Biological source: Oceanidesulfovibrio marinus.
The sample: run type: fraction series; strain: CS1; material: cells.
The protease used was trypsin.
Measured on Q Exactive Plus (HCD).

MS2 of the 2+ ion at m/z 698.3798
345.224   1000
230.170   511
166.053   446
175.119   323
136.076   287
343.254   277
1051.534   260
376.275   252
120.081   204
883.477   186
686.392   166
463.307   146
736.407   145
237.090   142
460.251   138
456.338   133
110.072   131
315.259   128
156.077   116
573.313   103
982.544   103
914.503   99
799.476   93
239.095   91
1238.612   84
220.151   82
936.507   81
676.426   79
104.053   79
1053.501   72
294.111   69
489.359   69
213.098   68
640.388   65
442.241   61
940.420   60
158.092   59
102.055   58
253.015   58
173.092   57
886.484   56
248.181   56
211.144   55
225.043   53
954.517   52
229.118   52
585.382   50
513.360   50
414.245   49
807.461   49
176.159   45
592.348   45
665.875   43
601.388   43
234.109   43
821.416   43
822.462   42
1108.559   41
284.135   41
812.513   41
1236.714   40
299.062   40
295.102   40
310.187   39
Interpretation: [+229.1629]-LLGYMEN[+0.9840]GIR
Estimated confidence: 99%
Modified residues: a TMT 6/10/11-plex tag on the N-terminus and deamidation on N7
Precursor error: +1.4 ppm
Share of listed intensity explained: 49%
Neutral mass: 1394.745 Da
Order not fixed by the main ion series: none
Labelled peaks: 175.12: y1 +R; 345.22: y3 +GI; 460.25: y4 +N[+0.9840]; 940.42: y8; 1053.50: y9 +L; 343.25: b1 +[+229.1629]-L; 456.34: b2 +L; 513.36: b3 +G; 676.43: b4 +Y; 807.46: b5 +M; 936.51: b6 +E; 1051.53: b7 +N[+0.9840]; 1108.56: b8 +G; 158.09: y1-17; 442.24: y4-18; 315.26: a1; 102.06: imm E; 104.05: imm M; 136.08: imm Y; 230.17: tag ion